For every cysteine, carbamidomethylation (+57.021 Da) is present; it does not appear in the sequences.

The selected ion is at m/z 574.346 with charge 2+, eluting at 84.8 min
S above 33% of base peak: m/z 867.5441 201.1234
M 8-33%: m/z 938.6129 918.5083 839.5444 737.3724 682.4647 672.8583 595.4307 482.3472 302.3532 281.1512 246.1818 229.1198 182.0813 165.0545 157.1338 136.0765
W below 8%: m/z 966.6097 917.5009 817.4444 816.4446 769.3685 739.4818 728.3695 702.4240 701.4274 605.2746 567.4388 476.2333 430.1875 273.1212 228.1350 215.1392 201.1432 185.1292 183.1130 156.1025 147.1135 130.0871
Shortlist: {"RLVLLSGQVY": "99%"}
Formula: C53H90N14O14
Calculated mass: 1146.6761 Da
Cleavages seen: 6 of 9
Species: Saccharomyces cerevisiae
Order taken from the database: R1-L4
What each peak is: imm. Y = 136.08, y1 = 182.08, SGQ internal = 273.12, y2 = 281.15, b4 = 482.35, a5 = 567.44, b5 = 595.43, b6 = 682.46, b7 = 739.48, a8 = 839.54, b8 = 867.54, a9 = 938.61, b9 = 966.61

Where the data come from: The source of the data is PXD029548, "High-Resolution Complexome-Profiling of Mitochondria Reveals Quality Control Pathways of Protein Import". Organism: Saccharomyces cerevisiae. Experimental condition: material: isolated mitochondria; extract: digitonin-solubilised protein complexes, blue native gel slice; fraction: gel slice 113. The protease used was trypsin. The instrument in this experiment was Orbitrap Exploris 480.